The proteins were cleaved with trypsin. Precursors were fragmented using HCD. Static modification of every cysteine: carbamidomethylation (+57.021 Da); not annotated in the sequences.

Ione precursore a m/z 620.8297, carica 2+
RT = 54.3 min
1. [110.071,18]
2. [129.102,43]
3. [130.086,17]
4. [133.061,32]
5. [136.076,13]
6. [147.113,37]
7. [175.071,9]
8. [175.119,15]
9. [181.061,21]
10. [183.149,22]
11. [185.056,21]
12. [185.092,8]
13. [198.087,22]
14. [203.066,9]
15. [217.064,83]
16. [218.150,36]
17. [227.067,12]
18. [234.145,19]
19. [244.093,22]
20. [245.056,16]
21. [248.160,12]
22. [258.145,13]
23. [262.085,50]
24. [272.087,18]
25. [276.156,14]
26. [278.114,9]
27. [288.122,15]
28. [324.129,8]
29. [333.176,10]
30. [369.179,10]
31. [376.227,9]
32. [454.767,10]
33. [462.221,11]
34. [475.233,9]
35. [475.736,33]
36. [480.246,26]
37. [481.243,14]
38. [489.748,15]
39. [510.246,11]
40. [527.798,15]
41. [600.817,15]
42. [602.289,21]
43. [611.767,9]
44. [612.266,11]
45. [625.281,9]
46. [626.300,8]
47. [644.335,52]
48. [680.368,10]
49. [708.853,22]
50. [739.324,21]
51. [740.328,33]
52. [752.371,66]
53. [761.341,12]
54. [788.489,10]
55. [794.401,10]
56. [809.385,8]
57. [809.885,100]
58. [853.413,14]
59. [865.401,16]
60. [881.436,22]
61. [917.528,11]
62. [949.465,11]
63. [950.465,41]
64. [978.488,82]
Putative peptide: DAHESVGLIATK
ID confidence: fairly confident
Formula: C53H89N15O19
Calculated monoisotopic mass: 1239.6459 Da
Precursor mass error: -0.9 ppm
Matched intensity: 13%
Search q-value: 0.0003
Residues whose order the peaks leave open: D1-A2, S5-L8, I9-A10
Fragment assignments:
y_1	147.113
y_2	248.160
y_8	788.489
y_9	917.528
y_10(2+)	527.798
b_3	324.129
b_8	809.385
y_1-18	129.102
y_1-17	130.086
imm H	110.071